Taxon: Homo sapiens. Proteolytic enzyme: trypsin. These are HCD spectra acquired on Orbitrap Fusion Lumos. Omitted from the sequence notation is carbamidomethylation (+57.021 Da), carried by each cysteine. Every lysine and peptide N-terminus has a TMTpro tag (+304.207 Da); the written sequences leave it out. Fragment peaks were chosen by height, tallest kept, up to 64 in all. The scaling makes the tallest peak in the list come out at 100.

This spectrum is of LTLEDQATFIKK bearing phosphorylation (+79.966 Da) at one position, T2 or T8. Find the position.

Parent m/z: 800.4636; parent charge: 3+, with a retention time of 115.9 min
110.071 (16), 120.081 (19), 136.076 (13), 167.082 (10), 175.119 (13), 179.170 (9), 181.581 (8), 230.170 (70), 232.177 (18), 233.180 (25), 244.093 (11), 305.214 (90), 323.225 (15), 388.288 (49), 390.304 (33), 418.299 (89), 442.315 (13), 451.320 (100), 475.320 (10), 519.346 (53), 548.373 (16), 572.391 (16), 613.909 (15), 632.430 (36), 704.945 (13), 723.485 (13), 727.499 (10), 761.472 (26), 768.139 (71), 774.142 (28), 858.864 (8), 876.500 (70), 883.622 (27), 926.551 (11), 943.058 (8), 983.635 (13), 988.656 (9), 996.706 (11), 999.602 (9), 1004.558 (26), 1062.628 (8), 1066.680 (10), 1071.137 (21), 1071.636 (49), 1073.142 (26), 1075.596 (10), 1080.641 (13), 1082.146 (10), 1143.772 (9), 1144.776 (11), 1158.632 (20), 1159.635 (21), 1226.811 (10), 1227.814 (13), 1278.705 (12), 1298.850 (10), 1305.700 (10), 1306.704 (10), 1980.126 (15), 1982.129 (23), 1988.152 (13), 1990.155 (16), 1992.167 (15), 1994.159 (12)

Fits T8, not T2: b2 at 519.346, b3 at 632.430 and b5 at 876.500. LTLEDQAT[Phospho]FIKK, with T8 as the site.

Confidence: secure, 99%
Peak annotations: 451.320 = y1, 883.622 = y2, 442.315 = y2²⁺, 996.706 = y3, 1143.772 = y4, 572.391 = y4²⁺, 418.299 = b1, 519.346 = b2, 632.430 = b3, 761.472 = b4, 876.500 = b5, 1004.558 = b6, 1075.596 = b7, 1226.811 = y5-H3PO4, 613.909 = y5-H3PO4²⁺, 1158.632 = b8-H3PO4, 1305.700 = b9-H3PO4, 390.304 = a1, 244.093 = internal-DQ, 120.081 = imm(F), 305.214 = tag ion, 1144.776 = y4 iso1, 1159.635 = b8-H3PO4 iso1, 1227.814 = y5-H3PO4 iso1, 1306.704 = b9-H3PO4 iso1